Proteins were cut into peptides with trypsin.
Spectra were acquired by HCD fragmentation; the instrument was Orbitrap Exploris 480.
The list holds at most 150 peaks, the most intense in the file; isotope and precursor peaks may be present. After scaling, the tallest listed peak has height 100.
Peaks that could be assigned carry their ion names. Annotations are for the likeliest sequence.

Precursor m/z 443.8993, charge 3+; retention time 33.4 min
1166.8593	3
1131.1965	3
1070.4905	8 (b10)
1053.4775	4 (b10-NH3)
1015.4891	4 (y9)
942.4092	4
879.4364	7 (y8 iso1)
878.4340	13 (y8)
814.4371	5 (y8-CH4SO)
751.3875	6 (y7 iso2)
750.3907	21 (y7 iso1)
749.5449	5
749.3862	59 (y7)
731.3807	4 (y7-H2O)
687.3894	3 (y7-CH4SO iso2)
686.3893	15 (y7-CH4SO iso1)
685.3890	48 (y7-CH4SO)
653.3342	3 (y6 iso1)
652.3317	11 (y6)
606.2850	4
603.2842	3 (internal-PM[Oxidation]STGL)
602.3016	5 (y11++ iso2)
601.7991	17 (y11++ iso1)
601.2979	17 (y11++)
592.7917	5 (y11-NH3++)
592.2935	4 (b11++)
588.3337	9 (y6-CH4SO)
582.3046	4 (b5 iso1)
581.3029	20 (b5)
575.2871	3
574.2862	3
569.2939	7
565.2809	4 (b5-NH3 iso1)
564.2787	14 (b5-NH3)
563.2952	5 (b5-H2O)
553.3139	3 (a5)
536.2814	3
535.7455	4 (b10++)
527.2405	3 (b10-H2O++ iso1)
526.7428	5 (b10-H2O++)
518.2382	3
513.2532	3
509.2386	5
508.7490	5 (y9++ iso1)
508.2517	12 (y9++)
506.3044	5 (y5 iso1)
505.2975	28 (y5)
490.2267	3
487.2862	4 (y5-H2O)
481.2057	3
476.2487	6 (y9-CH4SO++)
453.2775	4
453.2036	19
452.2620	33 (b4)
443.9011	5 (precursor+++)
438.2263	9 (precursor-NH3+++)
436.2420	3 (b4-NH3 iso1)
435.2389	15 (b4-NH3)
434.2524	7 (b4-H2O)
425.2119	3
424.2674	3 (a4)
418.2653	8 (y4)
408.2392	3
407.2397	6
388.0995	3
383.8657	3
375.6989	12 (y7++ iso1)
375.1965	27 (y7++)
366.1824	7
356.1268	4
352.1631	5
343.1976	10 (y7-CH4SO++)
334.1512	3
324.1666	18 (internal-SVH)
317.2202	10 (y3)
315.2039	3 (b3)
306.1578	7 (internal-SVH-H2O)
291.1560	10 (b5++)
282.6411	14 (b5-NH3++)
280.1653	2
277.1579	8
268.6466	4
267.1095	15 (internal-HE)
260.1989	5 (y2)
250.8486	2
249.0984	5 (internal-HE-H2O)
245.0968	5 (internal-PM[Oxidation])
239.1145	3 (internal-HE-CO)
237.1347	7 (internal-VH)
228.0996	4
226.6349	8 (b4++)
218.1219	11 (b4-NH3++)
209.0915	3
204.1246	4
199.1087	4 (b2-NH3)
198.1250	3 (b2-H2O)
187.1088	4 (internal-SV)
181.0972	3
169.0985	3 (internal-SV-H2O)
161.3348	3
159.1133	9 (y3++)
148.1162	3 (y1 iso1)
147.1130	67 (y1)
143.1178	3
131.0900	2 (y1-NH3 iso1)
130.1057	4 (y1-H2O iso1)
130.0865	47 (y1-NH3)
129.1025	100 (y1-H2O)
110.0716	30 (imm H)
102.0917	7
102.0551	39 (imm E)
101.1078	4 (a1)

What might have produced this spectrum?
1) KSVHEPM[Oxidation]STGLK | 99%